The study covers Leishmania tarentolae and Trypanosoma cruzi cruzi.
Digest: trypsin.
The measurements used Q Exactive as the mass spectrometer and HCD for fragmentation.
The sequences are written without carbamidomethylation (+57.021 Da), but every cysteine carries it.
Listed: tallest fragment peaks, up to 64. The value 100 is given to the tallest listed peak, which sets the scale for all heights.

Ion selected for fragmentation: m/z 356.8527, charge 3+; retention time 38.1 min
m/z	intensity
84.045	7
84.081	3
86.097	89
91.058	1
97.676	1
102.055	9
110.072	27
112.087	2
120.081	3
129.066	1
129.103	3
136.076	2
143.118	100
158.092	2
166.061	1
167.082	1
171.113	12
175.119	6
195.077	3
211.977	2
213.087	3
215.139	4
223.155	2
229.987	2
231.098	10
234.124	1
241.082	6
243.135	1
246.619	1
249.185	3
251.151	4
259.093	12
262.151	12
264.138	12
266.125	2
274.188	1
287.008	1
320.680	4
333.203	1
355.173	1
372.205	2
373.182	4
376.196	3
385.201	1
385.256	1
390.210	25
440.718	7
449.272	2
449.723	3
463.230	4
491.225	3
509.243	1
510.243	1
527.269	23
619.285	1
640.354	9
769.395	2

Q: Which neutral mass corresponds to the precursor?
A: 1067.536 Da, obtained as 3 × (m/z − 1.00728).

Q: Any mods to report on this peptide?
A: Negative.

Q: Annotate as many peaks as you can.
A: 84.045 (E-18 immonium), 86.097 (L/I immonium), 102.055 (E immonium), 110.072 (H immonium), 112.087 (R-17 immonium), 143.118 (a2), 158.092 (y1-17), 171.113 (b2), 175.119 (y1), 215.139 (internal LE-28), 223.155 (internal LH-28), 231.098 (internal EE-28), 241.082 (internal EE-18), 243.135 (internal LE), 251.151 (internal LH), 259.093 (internal EE), 262.151 (y2), 264.138 (y4(2+)), 266.125 (internal HQ), 320.680 (y5(2+)), 373.182 (y3-17), 376.196 (y6-18(2+)), 385.201 (y6(2+)), 390.210 (y3), 440.718 (y7-18(2+)), 449.723 (y7(2+)), 510.243 (y4-17), 527.269 (y4), 640.354 (y5), 769.395 (y6)

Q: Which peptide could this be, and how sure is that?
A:
  GLEELHQSR, probability 99%

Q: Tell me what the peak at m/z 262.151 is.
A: The m/z 262.151 peak is y2, meaning the last 2 residues (SR), charge 1+.

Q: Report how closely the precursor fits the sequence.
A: Referenced to the computed m/z of 356.8526, the error is +0.3 ppm.